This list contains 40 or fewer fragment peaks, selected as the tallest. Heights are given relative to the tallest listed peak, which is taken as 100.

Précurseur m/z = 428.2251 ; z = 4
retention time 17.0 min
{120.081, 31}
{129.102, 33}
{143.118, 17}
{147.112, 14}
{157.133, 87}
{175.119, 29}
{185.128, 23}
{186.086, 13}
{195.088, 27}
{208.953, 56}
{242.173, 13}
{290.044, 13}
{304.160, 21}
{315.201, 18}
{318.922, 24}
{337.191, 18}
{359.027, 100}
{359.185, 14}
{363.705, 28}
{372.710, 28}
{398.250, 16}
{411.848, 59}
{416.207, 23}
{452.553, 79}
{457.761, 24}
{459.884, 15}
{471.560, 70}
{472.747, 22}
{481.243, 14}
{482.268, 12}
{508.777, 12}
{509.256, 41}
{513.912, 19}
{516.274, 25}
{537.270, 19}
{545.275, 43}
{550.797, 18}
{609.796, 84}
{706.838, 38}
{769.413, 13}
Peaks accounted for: a2 at 157.133; y1 at 175.119; b2 at 185.128; internal-GH at 195.088; y2 at 304.160; internal-AMR at 359.185; y11(3+) at 452.553; y12(3+) at 471.560; y8(2+) at 481.243; y13(3+) at 509.256; y9(2+) at 545.275; y10(2+) at 609.796; y12(2+) at 706.838
Assignment: ALIGHEQVAAMREER
Match probability: 0.99
Error: +2.0 ppm | Share of listed intensity explained: 45% | Cleavages seen: 8 of 14 | From protein: Methyltransferase (CCNA_01069, A0A0H3C8J9) | Taxon: Caulobacter vibrioides

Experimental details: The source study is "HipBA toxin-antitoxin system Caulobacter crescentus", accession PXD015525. The sample analysed here came from Caulobacter vibrioides NA1000. The study examines three hipBA toxin-antitoxin modules in Caulobacter crescentus and their role in antibiotic persistence and phosphorylation of aminoacyl-tRNA synthetases. These runs are an initial phosphoproteome of unstressed wild-type NA1000 in exponential growth, analysed as strong cation exchange fractions enriched for phosphopeptides. The sample: strain: NA1000; material: cells; genotype: wild type; time: exponential phase; medium: PYE; extract: SCX fraction, IMAC phosphopeptide enrichment. Proteins were subjected to digestion with trypsin. For these measurements the instrument was Q Exactive and fragmentation was done by HCD.